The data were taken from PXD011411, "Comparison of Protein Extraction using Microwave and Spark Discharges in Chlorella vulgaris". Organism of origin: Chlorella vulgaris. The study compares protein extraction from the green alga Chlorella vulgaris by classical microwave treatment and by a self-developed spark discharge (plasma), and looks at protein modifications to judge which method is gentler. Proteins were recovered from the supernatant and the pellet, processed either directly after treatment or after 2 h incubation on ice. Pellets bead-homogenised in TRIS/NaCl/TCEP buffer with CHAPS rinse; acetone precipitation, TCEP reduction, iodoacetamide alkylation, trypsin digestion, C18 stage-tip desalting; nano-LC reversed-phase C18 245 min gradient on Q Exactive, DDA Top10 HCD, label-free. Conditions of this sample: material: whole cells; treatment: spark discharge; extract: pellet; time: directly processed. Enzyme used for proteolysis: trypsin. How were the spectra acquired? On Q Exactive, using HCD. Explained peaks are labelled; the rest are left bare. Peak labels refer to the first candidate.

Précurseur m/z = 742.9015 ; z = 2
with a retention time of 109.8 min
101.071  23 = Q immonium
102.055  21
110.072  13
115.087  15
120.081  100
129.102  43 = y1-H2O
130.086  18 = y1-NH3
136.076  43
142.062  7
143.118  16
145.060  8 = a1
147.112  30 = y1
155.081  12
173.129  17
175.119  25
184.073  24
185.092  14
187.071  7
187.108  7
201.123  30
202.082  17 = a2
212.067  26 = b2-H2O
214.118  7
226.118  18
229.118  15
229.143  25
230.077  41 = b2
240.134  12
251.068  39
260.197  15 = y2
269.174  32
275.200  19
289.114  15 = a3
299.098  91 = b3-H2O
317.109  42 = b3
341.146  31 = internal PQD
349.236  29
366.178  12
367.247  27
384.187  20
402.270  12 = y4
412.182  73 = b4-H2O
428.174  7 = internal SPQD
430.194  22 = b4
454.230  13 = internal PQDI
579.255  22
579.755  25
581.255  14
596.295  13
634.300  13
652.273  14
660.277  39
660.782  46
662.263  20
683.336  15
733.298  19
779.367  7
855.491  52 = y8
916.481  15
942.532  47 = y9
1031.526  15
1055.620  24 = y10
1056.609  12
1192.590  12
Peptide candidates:
  (cam)-DGSLLSPQDIAAIK (confidence 65%)
  D(cam)GSLLSPQDIAAIK (confidence 5%)
Too few site-determining ions to place the modification firmly.
Measured neutral mass: 1483.788 Da